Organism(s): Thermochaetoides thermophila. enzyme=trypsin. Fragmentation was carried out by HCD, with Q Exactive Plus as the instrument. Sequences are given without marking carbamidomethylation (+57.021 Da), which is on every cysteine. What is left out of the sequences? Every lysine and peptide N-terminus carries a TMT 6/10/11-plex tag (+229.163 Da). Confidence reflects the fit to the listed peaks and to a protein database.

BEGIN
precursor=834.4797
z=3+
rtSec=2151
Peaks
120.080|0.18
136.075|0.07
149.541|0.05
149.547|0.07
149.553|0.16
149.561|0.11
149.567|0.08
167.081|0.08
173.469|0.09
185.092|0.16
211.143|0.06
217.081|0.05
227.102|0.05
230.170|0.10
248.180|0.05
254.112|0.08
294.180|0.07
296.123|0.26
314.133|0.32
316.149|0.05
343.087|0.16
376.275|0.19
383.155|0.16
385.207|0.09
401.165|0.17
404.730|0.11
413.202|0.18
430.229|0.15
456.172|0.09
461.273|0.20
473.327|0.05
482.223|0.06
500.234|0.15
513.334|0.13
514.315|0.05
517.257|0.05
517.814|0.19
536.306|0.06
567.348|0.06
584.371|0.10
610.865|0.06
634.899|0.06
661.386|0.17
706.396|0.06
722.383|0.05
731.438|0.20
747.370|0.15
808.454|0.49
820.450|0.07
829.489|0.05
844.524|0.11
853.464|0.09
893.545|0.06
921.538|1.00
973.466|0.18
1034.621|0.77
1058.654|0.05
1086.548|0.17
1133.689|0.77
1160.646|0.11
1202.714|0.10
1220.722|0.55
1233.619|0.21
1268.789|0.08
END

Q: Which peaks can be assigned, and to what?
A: 120.080 [imm. F] | 230.170 [tag ion] | 376.275 [y_1] | 513.334 [y_2] | 567.348 [y_3-NH3] | 584.371 [y_3] | 634.899 [y_9 2+] | 731.438 [y_4] | 747.370 [b_5] | 829.489 [y_12 2+] | 844.524 [y_5] | 973.466 [b_7] | 1058.654 [y_7] | 1086.548 [b_8] | 1233.619 [b_9] | 1268.789 [y_9]

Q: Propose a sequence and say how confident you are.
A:
- ATDETPELFPLTLLFAHK (strong)